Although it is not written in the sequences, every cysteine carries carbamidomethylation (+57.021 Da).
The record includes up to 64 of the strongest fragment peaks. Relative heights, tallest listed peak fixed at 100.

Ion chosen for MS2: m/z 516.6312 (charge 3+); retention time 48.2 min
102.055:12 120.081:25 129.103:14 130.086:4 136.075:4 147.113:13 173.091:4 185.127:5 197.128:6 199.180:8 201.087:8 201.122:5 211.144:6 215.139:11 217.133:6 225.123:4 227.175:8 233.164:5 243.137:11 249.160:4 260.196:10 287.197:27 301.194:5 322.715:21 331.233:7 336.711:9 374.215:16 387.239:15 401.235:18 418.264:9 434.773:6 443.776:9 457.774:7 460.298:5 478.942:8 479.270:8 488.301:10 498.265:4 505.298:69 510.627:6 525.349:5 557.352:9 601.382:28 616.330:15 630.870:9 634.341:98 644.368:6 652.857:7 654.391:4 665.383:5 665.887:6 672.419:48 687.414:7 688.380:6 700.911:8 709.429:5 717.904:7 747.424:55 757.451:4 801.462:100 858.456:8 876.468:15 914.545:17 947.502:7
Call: FARLLAELESSALK
Assignment confidence: confident, 99%
Modifications: none
Theoretical neutral mass: 1546.8719 Da
Mass error: -0.1 ppm
Neutral mass: 1546.872 Da
Order not shown by the fragments: R3-L4
Ions assigned:
102.06	imm(E)
120.08	imm(F)
129.10	y1-H2O
130.09	y1-NH3
147.11	y1
173.09	internal AE-CO
185.13	internal LA
199.18	internal LL-CO
201.09	internal AE
201.12	y4-NH3++
227.18	internal LL
260.20	y2
301.19	b5++
331.23	y3
336.71	b6++
374.22	y7++
401.24	b7++
418.26	y4
457.77	b8++
488.30	b4
505.30	y5
510.63	parent-H2O+++
601.38	b5
616.33	y6-H2O
634.34	y6
665.38	y12++
665.89	y12++ M+1
672.42	b6
700.91	y13++
747.42	y7
801.46	b7
858.46	y8-H2O
876.47	y8
914.55	b8
947.50	y9

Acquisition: The sample: run type: standard. Method used for fragmentation: HCD. Source: synthetic peptides.